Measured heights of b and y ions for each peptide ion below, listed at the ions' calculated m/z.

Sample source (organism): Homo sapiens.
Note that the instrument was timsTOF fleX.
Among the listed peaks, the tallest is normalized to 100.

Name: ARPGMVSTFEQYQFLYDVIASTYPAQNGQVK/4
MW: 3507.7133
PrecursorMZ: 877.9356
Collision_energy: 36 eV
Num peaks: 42
228.146 11 b2
306.668 27 b6++
337.185 53 y6++
400.708 39 b8++
421.230 46 y8++
431.261 21 y4
474.242 36 b9++
502.762 38 y9++
513.260 24 b5
538.763 33 b10++
545.304 21 y5
596.801 19 y11++
602.793 13 b11++
612.329 21 b6
632.320 25 y12++
673.363 34 y6
684.324 50 b12++
688.862 37 y13++
699.361 19 b7
744.400 27 y7
748.354 30 b13++
800.408 19 b8
821.888 20 b14++
841.453 100 y8
877.441 8 y16++
878.430 31 b15++
933.983 25 y17++
947.477 22 b9
959.961 18 b16++
1004.516 49 y9
1007.518 22 y18++
1017.475 23 b17++
1067.009 27 b18++
1071.547 21 y19++
1076.519 20 b10
1105.564 11 y10
1123.551 22 b19++
1153.079 10 y20++
1159.070 38 b20++
1192.596 32 y11
1204.578 17 b11
1263.633 16 y12

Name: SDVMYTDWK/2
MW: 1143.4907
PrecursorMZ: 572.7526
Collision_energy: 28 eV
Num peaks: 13
203.066 19 b2
302.135 28 b3
333.192 16 y2
433.175 11 b4
448.219 13 y3
549.267 56 y4
596.238 12 b5
697.286 2 b6
712.330 94 y5
843.371 100 y6
942.439 17 y7
998.392 5 b8
1057.466 17 y8

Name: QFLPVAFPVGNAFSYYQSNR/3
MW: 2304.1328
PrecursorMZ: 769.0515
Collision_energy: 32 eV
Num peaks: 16
376.194 45 y3
389.218 49 b3
504.252 70 y4
667.316 92 y5
751.855 100 y13++
803.445 53 b7
830.379 40 y6
900.498 24 b8
917.411 50 y7
958.968 49 y17++
999.566 32 b9
1064.480 30 y8
1241.668 20 b12
1306.581 38 y11
1405.650 36 y12
1475.768 23 b14